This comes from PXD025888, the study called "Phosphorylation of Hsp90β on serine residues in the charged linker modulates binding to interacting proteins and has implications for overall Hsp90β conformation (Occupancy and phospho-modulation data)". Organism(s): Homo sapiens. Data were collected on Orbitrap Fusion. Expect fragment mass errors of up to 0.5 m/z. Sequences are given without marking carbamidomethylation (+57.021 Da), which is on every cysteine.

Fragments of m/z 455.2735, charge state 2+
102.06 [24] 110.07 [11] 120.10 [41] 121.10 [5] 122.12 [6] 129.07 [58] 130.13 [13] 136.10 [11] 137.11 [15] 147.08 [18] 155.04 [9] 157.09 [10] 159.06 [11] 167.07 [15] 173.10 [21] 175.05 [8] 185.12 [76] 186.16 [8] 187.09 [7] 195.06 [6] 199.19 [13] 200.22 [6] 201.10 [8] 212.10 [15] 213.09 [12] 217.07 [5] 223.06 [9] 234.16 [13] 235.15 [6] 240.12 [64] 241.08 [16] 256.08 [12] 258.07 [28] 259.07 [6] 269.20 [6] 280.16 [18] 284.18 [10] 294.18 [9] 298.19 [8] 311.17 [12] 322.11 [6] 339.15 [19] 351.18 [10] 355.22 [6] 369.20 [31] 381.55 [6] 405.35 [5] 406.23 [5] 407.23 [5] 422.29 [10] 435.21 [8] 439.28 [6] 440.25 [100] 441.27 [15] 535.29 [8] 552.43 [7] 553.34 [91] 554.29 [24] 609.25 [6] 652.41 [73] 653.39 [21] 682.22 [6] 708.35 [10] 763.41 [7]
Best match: EQVIAALR(+10)
Confidence: almost certain
Modifications: a heavy SILAC label on R8
Formula: C33[13C]6H70N8[15N]4O12
Calculated mass: 908.5319 Da
Matched intensity: 56%
Bonds covered: 6 of 7
Protein: UV excision repair protein RAD23 homolog B (RAD23B, P54727)
Position in protein: 205-212
Protein's organism: Homo sapiens
Stretches of unproven order: E1-Q2
Peak identities:
102.06 [24][a1] 110.07 [11][?] 120.10 [41][?] 121.10 [5][?] 122.12 [6][?] 129.07 [58][?] 130.13 [13][?] 136.10 [11][?] 137.11 [15][?] 147.08 [18][?] 155.04 [9][?] 157.09 [10][?] 159.06 [11][?] 167.07 [15][y1-H2O] 173.10 [21][?] 175.05 [8][?] 185.12 [76][y1] 186.16 [8][?] 187.09 [7][?] 195.06 [6][?] 199.19 [13][?] 200.22 [6][?] 201.10 [8][?] 212.10 [15][?] 213.09 [12][?] 217.07 [5][?] 223.06 [9][?] 234.16 [13][?] 235.15 [6][?] 240.12 [64][b2-H2O] 241.08 [16][?] 256.08 [12][?] 258.07 [28][b2] 259.07 [6][?] 269.20 [6][?] 280.16 [18][y2-H2O] 284.18 [10][?] 294.18 [9][?] 298.19 [8][y2] 311.17 [12][?] 322.11 [6][?] 339.15 [19][b3-H2O] 351.18 [10][y3-H2O] 355.22 [6][?] 369.20 [31][y3] 381.55 [6][?] 405.35 [5][?] 406.23 [5][?] 407.23 [5][?] 422.29 [10][?] 435.21 [8][?] 439.28 [6][?] 440.25 [100][y4] 441.27 [15][y4 isotope] 535.29 [8][?] 552.43 [7][?] 553.34 [91][y5] 554.29 [24][y5 isotope] 609.25 [6][?] 652.41 [73][y6] 653.39 [21][y6 isotope] 682.22 [6][?] 708.35 [10][b7-NH3] 763.41 [7][y7-NH3]